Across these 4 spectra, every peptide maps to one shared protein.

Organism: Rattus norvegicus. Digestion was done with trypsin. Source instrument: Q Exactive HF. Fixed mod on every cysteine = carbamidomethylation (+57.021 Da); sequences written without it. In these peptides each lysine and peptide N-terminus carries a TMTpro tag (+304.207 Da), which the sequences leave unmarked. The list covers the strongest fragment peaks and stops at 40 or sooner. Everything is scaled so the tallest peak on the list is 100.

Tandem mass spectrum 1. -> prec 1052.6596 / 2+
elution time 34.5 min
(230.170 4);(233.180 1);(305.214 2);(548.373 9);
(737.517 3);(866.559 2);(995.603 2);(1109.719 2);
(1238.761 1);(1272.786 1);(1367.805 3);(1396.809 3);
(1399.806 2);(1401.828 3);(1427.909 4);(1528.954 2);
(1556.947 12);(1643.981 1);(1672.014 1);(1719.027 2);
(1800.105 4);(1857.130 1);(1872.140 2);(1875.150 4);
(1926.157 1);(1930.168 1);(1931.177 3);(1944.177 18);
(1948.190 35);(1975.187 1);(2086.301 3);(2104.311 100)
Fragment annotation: 548.373 (y2+ +PK), 1109.719 (y4+ +KE), 1238.761 (y5+ +E), 1367.805 (y6+ +E), 737.517 (b1+ +K), 866.559 (b2+ +E), 995.603 (b3+ +E), 1427.909 (b4+ +K), 1556.947 (b5+ +E), 1528.954 (a5+), 2104.311 (prec+), 305.214 (intact tag)
Possible peptides:
- KEEKEPK - 99%

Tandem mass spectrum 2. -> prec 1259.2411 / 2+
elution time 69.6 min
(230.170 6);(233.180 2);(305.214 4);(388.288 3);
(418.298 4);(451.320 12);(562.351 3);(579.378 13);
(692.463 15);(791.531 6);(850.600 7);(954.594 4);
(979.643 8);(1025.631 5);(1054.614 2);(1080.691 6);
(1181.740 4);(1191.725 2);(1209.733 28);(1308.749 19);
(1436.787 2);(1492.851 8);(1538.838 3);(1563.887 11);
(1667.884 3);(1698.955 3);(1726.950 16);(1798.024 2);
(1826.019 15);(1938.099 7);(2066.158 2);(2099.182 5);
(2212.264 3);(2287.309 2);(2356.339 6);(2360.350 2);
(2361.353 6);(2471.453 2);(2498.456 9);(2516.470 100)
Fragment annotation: 451.320 (y1+ +K), 579.378 (y2+ +Q), 692.463 (y3+ +I), 791.531 (y4+ +V), 954.594 (y5+ +Y), 1025.631 (y6+ +A), 1308.749 (y9+ +PGE), 1538.838 (y11+ +TE), 1667.884 (y12+ +E), 418.298 (b1+ +L), 850.600 (b2+ +K), 979.643 (b3+ +E), 1080.691 (b4+ +T), 1209.733 (b5+ +E), 1492.851 (b8+ +PGE), 1563.887 (b9+ +A), 1726.950 (b10+ +Y), 1826.019 (b11+ +V), 562.351 (y2-NH3+), 1191.725 (b5-H2O+), 1181.740 (a5+), 1698.955 (a10+), 1798.024 (a11+), 305.214 (intact tag)
Possible peptides:
- LKETEPGEAYVIQK - 99%

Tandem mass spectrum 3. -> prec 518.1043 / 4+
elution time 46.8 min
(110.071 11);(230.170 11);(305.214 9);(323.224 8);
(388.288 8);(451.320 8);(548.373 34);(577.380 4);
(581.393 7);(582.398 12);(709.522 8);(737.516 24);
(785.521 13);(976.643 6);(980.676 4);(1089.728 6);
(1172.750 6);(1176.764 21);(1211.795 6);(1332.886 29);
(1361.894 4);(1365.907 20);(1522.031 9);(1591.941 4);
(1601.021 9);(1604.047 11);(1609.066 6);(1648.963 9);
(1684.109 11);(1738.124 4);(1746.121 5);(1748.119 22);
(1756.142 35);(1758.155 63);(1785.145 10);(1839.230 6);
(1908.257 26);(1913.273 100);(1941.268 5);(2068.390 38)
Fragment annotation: 451.320 (y1+ +K), 548.373 (y2+ +P), 980.676 (y3+ +K), 1332.886 (y7+), 737.516 (b1+ +K), 976.643 (b4+ +PAA), 1089.728 (b5+ +L), 1522.031 (b6+ +K), 709.522 (a1+), 785.521 (int. PAALK), 305.214 (intact tag)
Possible peptides:
- KPAALKPK - 99%

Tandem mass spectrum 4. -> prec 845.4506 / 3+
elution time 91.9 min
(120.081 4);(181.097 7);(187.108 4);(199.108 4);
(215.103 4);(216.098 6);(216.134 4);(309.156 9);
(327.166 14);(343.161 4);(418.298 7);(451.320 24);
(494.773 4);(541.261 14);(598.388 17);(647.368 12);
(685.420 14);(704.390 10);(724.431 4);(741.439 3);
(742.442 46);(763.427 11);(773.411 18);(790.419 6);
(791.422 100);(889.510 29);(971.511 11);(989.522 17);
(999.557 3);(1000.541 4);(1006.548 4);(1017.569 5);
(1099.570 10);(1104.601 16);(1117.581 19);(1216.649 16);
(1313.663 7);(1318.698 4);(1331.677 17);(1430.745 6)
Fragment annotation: 451.320 (y1+ +K), 598.388 (y2+ +F), 685.420 (y3+ +S), 742.442 (y4+ +G), 889.510 (y5+ +F), 1017.569 (y6+ +Q), 1104.601 (y7+ +S), 1318.698 (y9+ +DV), 773.411 (y11++ +QV), 418.298 (b1+ +L), 647.368 (b4+ +GGD), 704.390 (b5+ +G), 791.422 (b6+ +S), 989.522 (b8+ +PT), 1117.581 (b9+ +Q), 1216.649 (b10+ +V), 1331.677 (b11+ +D), 1430.745 (b12+ +V), 724.431 (y4-H2O+), 999.557 (y6-H2O+), 1000.541 (y6-NH3+), 971.511 (b8-H2O+), 1099.570 (b9-H2O+), 1313.663 (b11-H2O+), 763.427 (a6+), 181.097 (int. PT-H2O), 187.108 (int. VS), 199.108 (int. PT), 215.103 (int. VD), 216.098 (int. SQ), 309.156 (int. PTQ-H2O), 327.166 (int. PTQ), 343.161 (int. QVD), 541.261 (int. PTQVD), 120.081 (F immonium)
Possible peptides:
- LGGDGSPTQVDVSQFGSFK - 99%

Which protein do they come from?
Microtubule-associated protein 1B (Map1b, P15205).